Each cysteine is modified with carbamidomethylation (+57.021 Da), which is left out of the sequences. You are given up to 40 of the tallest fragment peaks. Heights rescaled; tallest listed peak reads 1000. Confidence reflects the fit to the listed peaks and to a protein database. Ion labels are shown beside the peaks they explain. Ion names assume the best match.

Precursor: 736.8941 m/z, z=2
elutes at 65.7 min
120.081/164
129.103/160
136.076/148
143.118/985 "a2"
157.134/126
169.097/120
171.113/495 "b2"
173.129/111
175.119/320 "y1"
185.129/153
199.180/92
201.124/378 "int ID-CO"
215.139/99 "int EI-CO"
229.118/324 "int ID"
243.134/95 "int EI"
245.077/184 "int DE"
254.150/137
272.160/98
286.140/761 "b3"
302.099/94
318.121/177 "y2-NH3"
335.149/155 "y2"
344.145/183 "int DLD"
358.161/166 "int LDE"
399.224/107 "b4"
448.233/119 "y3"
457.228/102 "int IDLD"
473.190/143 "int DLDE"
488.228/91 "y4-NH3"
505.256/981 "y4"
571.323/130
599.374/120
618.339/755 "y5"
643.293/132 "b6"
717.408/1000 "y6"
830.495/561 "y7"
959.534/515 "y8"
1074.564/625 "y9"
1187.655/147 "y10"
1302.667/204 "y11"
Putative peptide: GIDLDEIVLGLCR
Estimated confidence: high
Mods: only the fixed ones
Monoisotopic mass: 1471.7705 Da
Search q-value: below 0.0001
Neutral mass: 1471.774 Da
Order taken from the database: G1-I2

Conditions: The sample material stems from Streptomyces peucetius subsp. caesius. Protease: trypsin. Precursors were fragmented using HCD; instrument: Q Exactive HF.